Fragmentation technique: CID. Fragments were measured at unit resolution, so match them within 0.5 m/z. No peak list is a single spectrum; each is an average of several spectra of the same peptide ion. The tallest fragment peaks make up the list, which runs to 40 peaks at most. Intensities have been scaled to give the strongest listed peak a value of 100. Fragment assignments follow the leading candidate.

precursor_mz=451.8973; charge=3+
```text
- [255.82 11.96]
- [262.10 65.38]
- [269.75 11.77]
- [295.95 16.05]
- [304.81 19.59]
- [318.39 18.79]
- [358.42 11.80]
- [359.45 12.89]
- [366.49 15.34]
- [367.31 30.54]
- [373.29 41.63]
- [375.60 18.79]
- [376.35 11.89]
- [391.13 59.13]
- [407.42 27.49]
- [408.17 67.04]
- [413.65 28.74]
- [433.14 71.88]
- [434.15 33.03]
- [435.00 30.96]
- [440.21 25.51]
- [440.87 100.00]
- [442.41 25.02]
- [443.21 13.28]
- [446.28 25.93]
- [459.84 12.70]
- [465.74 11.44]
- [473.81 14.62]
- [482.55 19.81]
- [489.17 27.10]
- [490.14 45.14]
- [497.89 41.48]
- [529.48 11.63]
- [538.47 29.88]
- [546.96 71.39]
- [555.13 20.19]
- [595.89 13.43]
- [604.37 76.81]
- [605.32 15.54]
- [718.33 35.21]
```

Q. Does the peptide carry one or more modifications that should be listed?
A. Yes, this peptide carries phosphorylation on S3.

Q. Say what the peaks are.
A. 262.10 y2, 391.13 y3, 490.14 y4, 718.33 y6, 465.74 y8^2, 375.60 b6^2, 482.55 b8^2, 546.96 b9^2, 269.75 b5-H3PO4^2, 497.89 b9-H3PO4^2, 433.14 b7^2 or b8-H3PO4^2, 604.37 b10^2 or y5

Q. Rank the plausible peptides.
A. KKS(ph)VLNNVEDK
How sure: firm, 99%

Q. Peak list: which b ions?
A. b6, b8 and b9.

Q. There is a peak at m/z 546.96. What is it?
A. The signal at m/z 546.96 is annotated b9^2: the first 9 residues (KKSVLNNVE), charge 2+.

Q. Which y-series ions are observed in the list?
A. y2, y3, y4, y6 and y8.